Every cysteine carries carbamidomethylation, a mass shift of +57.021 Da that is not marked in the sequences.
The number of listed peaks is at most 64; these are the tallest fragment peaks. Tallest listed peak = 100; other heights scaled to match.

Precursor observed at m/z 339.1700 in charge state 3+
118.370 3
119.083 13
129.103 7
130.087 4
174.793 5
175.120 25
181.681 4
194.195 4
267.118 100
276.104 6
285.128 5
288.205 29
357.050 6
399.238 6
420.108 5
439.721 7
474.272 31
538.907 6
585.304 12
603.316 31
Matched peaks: {"y1+ +R": 175.120, "y2+ +L": 288.205, "y4+ +EW": 603.316, "y4-H2O+": 585.304}
Leading candidate: (ac)-CLPEWLR
Conf.: probable, 85%
Modified residues: acetylation on the N-terminus
Chemical formula: C46H70N12O12S
Monoisotopic mass: 1014.4957 Da
Error: -7.4 ppm
Bonds covered: 3 of 6
From protein: Ras-related protein Rab-30 (RAB30, Q15771)
Residues: 99-105
Neutral mass: 1014.488 Da
Residues whose order the peaks leave open: C1-P3, E4-W5

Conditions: The sample was prepared from Homo sapiens. Digestion protease: trypsin. The technique used to fragment the peptides was HCD.